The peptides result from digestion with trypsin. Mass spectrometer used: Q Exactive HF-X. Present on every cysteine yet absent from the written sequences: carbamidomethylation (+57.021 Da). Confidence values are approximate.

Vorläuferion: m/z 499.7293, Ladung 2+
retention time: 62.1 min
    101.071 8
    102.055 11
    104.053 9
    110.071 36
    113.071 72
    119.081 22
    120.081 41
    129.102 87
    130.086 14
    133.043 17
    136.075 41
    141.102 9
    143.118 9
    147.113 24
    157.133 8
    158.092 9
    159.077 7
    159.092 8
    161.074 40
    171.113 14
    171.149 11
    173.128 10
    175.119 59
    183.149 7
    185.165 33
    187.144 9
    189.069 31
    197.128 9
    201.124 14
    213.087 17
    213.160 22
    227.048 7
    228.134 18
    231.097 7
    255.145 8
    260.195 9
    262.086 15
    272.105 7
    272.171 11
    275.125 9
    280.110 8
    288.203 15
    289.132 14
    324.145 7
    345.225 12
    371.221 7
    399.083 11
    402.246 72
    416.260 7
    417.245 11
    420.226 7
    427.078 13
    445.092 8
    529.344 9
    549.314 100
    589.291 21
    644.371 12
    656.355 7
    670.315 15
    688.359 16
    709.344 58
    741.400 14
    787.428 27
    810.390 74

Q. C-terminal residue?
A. Arginine (R)

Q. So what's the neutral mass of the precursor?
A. 997.444 Da. Working: subtract the proton mass 1.00728 from the m/z, then multiply by 2.

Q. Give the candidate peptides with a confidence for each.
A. GMTCFGAVR (prob. 99%)

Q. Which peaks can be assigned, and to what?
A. Imm-M at 104.053, Imm-F at 120.081, Imm-C(cam) at 133.043, y1-NH3 at 158.092, a2 at 161.074, y1 at 175.119, b2 at 189.069, int. GAV at 228.134, b3-H2O at 272.105, y3 at 345.225, y4 at 402.246, y5 at 549.314, y6 at 709.344, y7 at 810.390

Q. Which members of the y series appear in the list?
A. y1, y3, y4, y5, y6 and y7.

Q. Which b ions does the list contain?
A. b2.

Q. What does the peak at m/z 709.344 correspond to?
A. Peak at m/z 709.344, assigned y6: the last 6 residues (CFGAVR), charge 1+.